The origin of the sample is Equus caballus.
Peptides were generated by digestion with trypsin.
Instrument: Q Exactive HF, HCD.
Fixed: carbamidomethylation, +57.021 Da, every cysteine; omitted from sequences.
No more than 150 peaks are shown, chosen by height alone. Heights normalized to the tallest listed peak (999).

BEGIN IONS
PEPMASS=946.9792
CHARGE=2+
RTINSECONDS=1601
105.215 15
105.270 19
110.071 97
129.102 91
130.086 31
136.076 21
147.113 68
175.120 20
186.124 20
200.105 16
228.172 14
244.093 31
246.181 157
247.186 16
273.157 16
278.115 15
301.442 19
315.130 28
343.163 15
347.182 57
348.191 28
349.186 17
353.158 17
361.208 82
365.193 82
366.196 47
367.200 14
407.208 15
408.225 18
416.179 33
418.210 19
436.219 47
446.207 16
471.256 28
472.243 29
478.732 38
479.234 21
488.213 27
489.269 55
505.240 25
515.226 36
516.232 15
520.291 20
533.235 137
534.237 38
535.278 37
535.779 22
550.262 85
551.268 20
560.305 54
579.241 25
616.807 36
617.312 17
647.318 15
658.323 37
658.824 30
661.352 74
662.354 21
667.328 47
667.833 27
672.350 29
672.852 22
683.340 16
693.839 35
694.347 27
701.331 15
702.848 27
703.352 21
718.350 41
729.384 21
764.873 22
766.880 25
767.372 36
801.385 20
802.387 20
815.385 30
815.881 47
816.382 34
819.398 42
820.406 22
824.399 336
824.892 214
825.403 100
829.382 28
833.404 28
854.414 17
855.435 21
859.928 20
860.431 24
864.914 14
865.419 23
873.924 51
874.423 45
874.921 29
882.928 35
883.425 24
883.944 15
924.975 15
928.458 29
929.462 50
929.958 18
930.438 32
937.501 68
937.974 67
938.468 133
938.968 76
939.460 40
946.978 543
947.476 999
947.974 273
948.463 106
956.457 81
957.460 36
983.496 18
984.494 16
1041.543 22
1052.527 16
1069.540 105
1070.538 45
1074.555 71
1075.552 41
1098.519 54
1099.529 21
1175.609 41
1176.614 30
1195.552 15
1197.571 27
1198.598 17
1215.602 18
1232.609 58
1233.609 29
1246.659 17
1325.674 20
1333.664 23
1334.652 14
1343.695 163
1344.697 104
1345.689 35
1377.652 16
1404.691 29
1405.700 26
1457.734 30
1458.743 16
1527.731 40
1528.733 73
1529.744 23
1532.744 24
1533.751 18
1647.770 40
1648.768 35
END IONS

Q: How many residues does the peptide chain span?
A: 17 residues.

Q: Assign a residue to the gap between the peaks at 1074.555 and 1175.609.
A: The observed gap, 101.054, agrees with the residue mass of threonine (T), 101.048.

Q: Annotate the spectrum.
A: 147.11 is y1, 246.18 is y2, 361.21 is y3, 489.27 is y4, 560.31 is y5, 661.35 is y6, 937.50 is y8, 1074.56 is y9, 1175.61 is y10, 1246.66 is y11, 1343.70 is y12, 672.35 is y12²⁺, 1457.73 is y13, 729.38 is y13²⁺, 854.41 is y15²⁺, 882.93 is y16²⁺, 186.12 is b2, 273.16 is b3, 436.22 is b4, 550.26 is b5, 647.32 is b6, 718.35 is b7, 819.40 is b8, 956.46 is b9, 478.73 is b9²⁺, 1069.54 is b10, 535.28 is b10²⁺, 1232.61 is b11, 616.81 is b11²⁺, 1333.66 is b12, 667.33 is b12²⁺, 1404.69 is b13, 702.85 is b13²⁺, 1532.74 is b14, 766.88 is b14²⁺, 1647.77 is b15, 873.92 is b16²⁺, 129.10 is y1-H2O, 130.09 is y1-NH3, 228.17 is y2-H2O, 471.26 is y4-H2O, 472.24 is y4-NH3, 1325.67 is y12-H2O, 418.21 is b4-H2O, 533.24 is b5-NH3, 701.33 is b7-NH3, 801.39 is b8-H2O, 1052.53 is b10-NH3, 658.32 is b12-H2O²⁺, 693.84 is b13-H2O²⁺, 815.39 is b15-H2O²⁺, 815.88 is b15-NH3²⁺, 864.91 is b16-H2O²⁺, 865.42 is b16-NH3²⁺, 408.23 is a4, 928.46 is a9, 1041.54 is a10, 937.97 is prec-H2O²⁺, 938.47 is prec-NH3²⁺, 946.98 is prec²⁺, 200.11 is int. AQ, 244.09 is int. QD, 278.12 is int. YN, 315.13 is int. AQD, 343.16 is int. QDV, 416.18 is int. TAQD, 446.21 is int. YNPA, 520.29 is int. PATHI, 110.07 is H immonium, 136.08 is Y immonium, 247.19 is y2 13C, 479.23 is b9²⁺ 13C, 534.24 is b5-NH3 13C, 535.78 is b10²⁺ 13C, 551.27 is b5 13C, 617.31 is b11²⁺ 13C, 658.82 is b12-H2O²⁺ 13C, 662.35 is y6 13C, 667.83 is b12²⁺ 13C, 672.85 is y12²⁺ 13C, 694.35 is b13-H2O²⁺ 13C, 703.35 is b13²⁺ 13C, 802.39 is b8-H2O 13C, 816.38 is b15-NH3²⁺ 13C, 820.41 is b8 13C, 874.42 is b16²⁺ 13C, 874.92 is b16²⁺ 13C2, 883.43 is y16²⁺ 13C, 938.97 is prec-NH3²⁺ 13C, 947.48 is prec²⁺ 13C, 947.97 is prec²⁺ 13C2, 957.46 is b9 13C, 1070.54 is b10 13C, 1075.55 is y9 13C, 1176.61 is y10 13C, 1233.61 is b11 13C, 1344.70 is y12 13C, 1345.69 is y12 13C2, 1405.70 is b13 13C, 1458.74 is y13 13C, 1533.75 is b14 13C, 1648.77 is b15 13C

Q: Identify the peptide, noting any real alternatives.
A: KGSYNPATHIYTAQDVK, probability 99%

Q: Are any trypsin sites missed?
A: Cleavage was missed after K1, for a total of 1.

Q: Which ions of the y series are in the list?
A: y1, y2, y3, y4, y5, y6, y8, y9, y10, y11, y12, y13, y15 and y16.

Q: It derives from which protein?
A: Beta-hexosaminidase (HEXA, A0A5F5PPC4), residues 224 to 240.

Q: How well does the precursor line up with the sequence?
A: The calculated m/z comes out at 946.9787, for an error of +0.5 ppm.